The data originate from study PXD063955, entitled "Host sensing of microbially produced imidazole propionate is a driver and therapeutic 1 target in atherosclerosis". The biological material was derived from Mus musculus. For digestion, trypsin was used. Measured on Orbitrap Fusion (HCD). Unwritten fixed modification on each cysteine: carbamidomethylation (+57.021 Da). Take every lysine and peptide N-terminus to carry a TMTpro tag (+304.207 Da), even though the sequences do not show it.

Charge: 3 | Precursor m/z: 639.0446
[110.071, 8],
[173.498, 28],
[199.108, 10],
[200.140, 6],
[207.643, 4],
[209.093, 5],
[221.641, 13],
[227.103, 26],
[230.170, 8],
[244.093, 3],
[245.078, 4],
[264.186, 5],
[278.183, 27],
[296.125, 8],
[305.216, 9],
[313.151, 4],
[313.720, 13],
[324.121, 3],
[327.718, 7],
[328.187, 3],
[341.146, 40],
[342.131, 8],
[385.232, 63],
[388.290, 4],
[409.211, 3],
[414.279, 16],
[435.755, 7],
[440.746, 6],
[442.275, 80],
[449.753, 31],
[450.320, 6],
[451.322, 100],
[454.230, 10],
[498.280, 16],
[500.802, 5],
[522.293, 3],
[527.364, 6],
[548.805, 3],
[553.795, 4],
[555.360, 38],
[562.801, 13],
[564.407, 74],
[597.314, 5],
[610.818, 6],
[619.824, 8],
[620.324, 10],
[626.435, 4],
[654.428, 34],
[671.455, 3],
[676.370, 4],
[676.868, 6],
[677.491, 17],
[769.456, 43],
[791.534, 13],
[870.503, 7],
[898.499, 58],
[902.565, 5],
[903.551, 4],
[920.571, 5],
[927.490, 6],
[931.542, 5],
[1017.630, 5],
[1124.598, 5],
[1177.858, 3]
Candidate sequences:
#1 HLVDEPQ[+0.9840]NLIK | 99%
Molecular formula: C74[13C]14H145N17[15N]4O25; Theoretical neutral mass: 1914.1072 Da; Precursor mass error: +2.5 ppm; Intensity explained: 87%; Cleavages seen: 10 of 10; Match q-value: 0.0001; From protein: Albumin (ALB, P02769); Protein's organism: Bos taurus; Observed mass: 1914.112 Da
Peak annotations: y1 at 451.322, y2 at 564.407, y3 at 677.491, y4 at 791.534, y5 at 920.571, y6 at 1017.630, b1 at 442.275, b1++ at 221.641, b2 at 555.360, b2++ at 278.183, b3 at 654.428, b3++ at 327.718, b4 at 769.456, b4++ at 385.232, b5 at 898.499, b5++ at 449.753, b6++ at 498.280, b7 at 1124.598, b7++ at 562.801, b8++ at 619.824, b9++ at 676.370, y5-NH3 at 903.551, y6-NH3++ at 500.802, b5-H2O++ at 440.746, b7-H2O++ at 553.795, b8-H2O++ at 610.818, a1 at 414.279, a2 at 527.364, a3 at 626.435, a5 at 870.503, internal EP-CO at 199.108, internal EP-H2O at 209.093, internal EP at 227.103, internal Q[+0.9840]N at 244.093, internal DE at 245.078, internal DEP-H2O at 324.121, internal LVD at 328.187, internal PQ[+0.9840]N at 341.146, internal DEP at 342.131, internal PQ[+0.9840]NL at 454.230, imm H at 110.071, intact tag at 305.216, b8++ iso1 at 620.324, b9++ iso1 at 676.868